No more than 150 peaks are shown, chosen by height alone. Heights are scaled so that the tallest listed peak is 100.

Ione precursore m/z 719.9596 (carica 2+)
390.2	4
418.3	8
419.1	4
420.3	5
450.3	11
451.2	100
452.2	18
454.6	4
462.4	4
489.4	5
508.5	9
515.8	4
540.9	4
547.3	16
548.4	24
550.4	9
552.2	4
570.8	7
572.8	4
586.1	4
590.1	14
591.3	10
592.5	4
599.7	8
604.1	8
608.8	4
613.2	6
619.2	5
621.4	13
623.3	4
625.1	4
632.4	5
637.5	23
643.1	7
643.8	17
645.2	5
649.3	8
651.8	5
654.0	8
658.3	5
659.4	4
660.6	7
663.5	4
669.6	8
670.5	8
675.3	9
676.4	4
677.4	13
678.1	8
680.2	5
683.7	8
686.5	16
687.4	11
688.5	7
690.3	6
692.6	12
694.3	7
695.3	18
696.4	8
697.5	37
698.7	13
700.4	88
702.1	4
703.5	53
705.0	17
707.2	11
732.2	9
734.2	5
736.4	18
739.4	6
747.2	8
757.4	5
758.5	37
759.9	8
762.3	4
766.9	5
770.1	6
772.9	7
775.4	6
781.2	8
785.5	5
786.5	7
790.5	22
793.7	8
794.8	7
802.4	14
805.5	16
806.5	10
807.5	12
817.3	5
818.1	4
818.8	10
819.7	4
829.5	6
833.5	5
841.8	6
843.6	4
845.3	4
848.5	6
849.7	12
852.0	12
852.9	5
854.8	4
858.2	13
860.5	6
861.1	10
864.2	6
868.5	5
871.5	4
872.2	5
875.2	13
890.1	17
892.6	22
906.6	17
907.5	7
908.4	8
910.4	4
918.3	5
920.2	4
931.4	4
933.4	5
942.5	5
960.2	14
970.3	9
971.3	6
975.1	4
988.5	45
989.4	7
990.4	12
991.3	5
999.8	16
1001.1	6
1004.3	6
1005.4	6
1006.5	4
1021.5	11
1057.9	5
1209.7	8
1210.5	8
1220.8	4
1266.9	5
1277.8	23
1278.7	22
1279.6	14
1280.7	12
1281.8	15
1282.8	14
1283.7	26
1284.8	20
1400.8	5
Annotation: 451.2 is y1 +K[TMTpro], 550.4 is y2 +V, 637.5 is y3 +S, 736.4 is y4 +V, 892.6 is y6 +GV, 1021.5 is y7 +E, 547.3 is b2 +[TMTpro]-LE, 703.5 is b4 +GV, 802.4 is b5 +V, 988.5 is b7 +SV, 871.5 is b6-18, 390.2 is a1, 452.2 is y1 isotope, 989.4 is b7 isotope
Peptide call: [TMTpro]-LEGVVSVK[TMTpro] 99%
PTMs: a TMTpro tag on the N-terminus and a TMTpro tag on K8; Formula: C53[13C]14H117N11[15N]4O18; Precursor mass error: -0.4 ppm; Bonds covered: 6 of 7; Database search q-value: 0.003; From protein: ATP-binding cassette sub-family C member 3 (Abcc3, B2RX12); Position in protein: 680-687; Organism: Mus musculus; Observed mass: 1437.905 Da; Order not fixed by the main ion series: G3-V4

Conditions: The sample was taken from Mus musculus. Conditions of this sample: material: liver; mixed channels: liver from 8 mouse strains (129S1/SvImJ, A/J, C57BL/6J, CAST/EiJ, NOD/ShiLtJ, NZO/HlLtJ, PWK/PhJ, WSB/EiJ). Protease: trypsin. Run on Orbitrap Eclipse, fragmented with CID. Fragment masses are of low resolution, good to about 0.5 m/z.